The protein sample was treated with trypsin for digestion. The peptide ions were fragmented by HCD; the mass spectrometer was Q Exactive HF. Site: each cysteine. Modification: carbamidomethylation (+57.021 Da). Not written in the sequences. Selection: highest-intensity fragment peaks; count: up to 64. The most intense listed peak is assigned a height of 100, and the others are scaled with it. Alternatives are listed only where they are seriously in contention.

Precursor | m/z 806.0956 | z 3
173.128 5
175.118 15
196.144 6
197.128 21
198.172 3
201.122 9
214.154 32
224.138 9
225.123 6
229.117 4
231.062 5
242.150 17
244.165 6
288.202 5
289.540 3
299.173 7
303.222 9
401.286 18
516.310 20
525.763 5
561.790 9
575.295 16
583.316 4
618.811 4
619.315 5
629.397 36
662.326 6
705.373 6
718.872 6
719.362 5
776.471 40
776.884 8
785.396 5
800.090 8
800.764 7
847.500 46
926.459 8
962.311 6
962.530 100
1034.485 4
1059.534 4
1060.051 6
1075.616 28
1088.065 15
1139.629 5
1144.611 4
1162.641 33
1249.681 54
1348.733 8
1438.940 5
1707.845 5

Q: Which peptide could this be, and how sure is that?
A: QLGPGKKN(deam)DEVSSLDAFLDLIR
Confidence: 90%
Alternative assignments: none in contention

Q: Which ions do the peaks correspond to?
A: {"173.128": "internal-SL-CO", "175.118": "y1", "201.122": "internal-SL", "214.154": "a2", "224.138": "b2-H2O", "225.123": "b2-NH3", "229.117": "internal-EV", "231.062": "internal-N(deam)D", "242.150": "b2", "288.202": "y2", "299.173": "b3", "401.286": "y3", "516.310": "y4", "525.763": "b10-H2O^2", "575.295": "b11-H2O^2", "618.811": "b12-H2O^2", "619.315": "b12-NH3^2", "629.397": "y5", "662.326": "b13-H2O^2", "718.872": "b14-H2O^2", "719.362": "b14-NH3^2", "776.471": "y6", "776.884": "b15-NH3^2", "785.396": "b15^2", "800.090": "precursor-H2O^3", "847.500": "y7", "962.530": "y8", "1075.616": "y9", "1088.065": "y20^2", "1144.611": "y21^2", "1162.641": "y10", "1249.681": "y11", "1348.733": "y12", "1707.845": "y15"}